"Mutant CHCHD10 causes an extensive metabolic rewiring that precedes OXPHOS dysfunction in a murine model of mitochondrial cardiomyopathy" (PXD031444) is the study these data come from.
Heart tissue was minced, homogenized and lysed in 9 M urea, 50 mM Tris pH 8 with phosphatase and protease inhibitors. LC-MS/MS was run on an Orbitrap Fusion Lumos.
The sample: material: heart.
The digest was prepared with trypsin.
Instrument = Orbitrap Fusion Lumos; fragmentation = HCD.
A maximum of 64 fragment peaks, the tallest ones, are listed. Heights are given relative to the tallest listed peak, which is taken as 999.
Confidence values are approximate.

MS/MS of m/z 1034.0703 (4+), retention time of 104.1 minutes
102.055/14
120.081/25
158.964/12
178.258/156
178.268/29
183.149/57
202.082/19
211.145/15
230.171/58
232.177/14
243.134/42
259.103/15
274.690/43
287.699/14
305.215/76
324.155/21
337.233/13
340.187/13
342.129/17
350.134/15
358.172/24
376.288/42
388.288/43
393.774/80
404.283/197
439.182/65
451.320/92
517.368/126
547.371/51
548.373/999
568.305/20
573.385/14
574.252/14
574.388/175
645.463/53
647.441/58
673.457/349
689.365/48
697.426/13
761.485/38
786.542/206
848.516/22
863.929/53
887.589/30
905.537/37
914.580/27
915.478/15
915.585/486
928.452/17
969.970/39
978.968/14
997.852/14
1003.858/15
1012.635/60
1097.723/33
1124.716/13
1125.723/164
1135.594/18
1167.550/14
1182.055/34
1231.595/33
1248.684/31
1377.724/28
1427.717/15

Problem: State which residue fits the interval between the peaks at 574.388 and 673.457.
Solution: gap=99.069; residue=valine (V); residue mass=99.068

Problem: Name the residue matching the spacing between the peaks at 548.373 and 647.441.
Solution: The gap is 99.068, which matches valine (V), residue mass 99.068.

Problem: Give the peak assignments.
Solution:
548.373: y2
915.585: b6
673.457: b4
786.542: b5
404.283: b1
574.388: b3
1125.723: b8
517.368: b2
451.320: y1
305.215: whole tag
439.182: internal-PPED
1012.635: b7
647.441: y3
183.149: internal-PL-CO
645.463: a4
274.690: y2²⁺
243.134: internal-LE
376.288: a1
761.485: y4
905.537: y6
1097.723: a8
887.589: a6
120.081: imm. F
358.172: internal-GSNV
848.516: y5
324.155: internal-PPE
202.082: internal-SN
342.129: internal-PED
211.145: internal-PL
350.134: internal-FSD
259.103: internal-GSN
102.055: imm. E
340.187: internal-LEP

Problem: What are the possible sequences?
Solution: {"(tmtpro)-VIGVLEPLPPEDYTK(tmtpro)LEFSDETFGSNVPK(tmtpro)": "99%"}